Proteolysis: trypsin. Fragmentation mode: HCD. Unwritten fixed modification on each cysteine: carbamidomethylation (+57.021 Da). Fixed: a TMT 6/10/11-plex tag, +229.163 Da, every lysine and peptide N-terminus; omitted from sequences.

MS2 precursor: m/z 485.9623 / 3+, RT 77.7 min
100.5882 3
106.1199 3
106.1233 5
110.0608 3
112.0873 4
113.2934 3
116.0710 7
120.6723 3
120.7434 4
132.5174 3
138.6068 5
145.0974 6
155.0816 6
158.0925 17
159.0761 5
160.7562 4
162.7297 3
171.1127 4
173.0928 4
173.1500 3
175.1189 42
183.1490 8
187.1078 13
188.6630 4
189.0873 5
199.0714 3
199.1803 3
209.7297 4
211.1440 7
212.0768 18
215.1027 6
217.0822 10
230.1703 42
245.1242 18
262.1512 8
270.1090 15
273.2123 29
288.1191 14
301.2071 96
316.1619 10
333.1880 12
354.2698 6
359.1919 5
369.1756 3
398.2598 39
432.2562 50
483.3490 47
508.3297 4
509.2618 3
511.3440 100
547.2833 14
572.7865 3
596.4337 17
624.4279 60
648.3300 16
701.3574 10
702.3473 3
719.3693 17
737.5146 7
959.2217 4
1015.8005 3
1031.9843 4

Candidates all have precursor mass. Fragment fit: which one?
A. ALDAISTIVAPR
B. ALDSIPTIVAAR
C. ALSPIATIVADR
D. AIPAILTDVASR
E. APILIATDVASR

It's E: APILIATDVASR.

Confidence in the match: 0.99
Assigned peaks:
- y1, 175.1189
- y2, 262.1512
- y3, 333.1880
- y4, 432.2562
- y5, 547.2833
- y6, 648.3300
- y7, 719.3693
- b1, 301.2071
- b2, 398.2598
- b3, 511.3440
- b4, 624.4279
- b5, 737.5146
- y1-NH3, 158.0925
- y2-NH3, 245.1242
- y3-NH3, 316.1619
- y7-H2O, 701.3574
- y7-NH3, 702.3473
- a1, 273.2123
- a3, 483.3490
- a4, 596.4337
- int(AT-CO), 145.0974
- int(AT-H2O), 155.0816
- int(AS), 159.0761
- int(VA), 171.1127
- int(AT), 173.0928
- int(PI-CO), 183.1490
- int(DV-CO), 187.1078
- int(TD-CO), 189.0873
- int(TD-H2O), 199.0714
- int(PI), 211.1440
- int(DV), 215.1027
- int(TD), 217.0822
- int(ATD-H2O), 270.1090
- int(ATD), 288.1191
- Imm-R-NH3, 112.0873
- whole tag, 230.1703